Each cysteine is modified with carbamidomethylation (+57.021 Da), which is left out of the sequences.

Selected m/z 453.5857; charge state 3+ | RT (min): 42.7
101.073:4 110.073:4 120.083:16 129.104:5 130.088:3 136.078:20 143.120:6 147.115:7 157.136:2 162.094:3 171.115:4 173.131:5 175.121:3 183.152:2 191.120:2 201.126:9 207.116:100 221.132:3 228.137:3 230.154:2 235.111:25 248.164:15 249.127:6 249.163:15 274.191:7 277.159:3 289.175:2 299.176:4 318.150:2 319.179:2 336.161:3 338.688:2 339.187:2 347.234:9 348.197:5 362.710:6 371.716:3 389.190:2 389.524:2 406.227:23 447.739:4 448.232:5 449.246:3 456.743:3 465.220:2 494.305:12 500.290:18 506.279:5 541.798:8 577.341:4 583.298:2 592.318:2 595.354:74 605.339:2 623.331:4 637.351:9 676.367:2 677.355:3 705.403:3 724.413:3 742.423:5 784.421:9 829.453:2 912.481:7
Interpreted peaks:
- 175.121: y1+ +R
- 274.191: y2+ +V
- 500.290: y4+ +PE
- 637.351: y5+ +H
- 319.179: y5++
- 784.421: y6+ +F
- 912.481: y7+ +Q
- 456.743: y7++
- 506.279: y8++ +V
- 541.798: y9++ +A
- 623.331: y10++ +Y
- 277.159: b2+ +IY
- 348.197: b3+ +A
- 447.739: y7-H2O++
- 448.232: y7-NH3++
- 249.163: a2+
- 299.176: AVQ internal
- 101.073: imm Q
- 110.073: imm H
- 120.083: imm F
- 136.078: imm Y
Rank 1: IYAVQFHPEVR
Match confidence: confident, 99%
Next best: none
Modified residues: none; Elemental formula: C64H95N17O16; From protein: GMP synthase [glutamine-hydrolyzing] (guaA, A0A1D2LS55); Position in protein: 164-174; Organism: Brochothrix thermosphacta; Order not shown by the fragments: P8-E9

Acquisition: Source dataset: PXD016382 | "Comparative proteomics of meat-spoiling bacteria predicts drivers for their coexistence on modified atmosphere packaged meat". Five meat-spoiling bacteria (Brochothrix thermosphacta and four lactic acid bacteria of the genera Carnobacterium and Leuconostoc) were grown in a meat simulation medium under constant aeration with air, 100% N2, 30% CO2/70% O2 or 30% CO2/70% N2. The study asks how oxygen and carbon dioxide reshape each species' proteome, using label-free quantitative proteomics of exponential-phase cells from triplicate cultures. Sample conditions: material: bacterial cells; medium: meat simulation medium; time: exponential growth phase. Peptides were generated by digestion with trypsin. Setup: Q Exactive HF-X, HCD.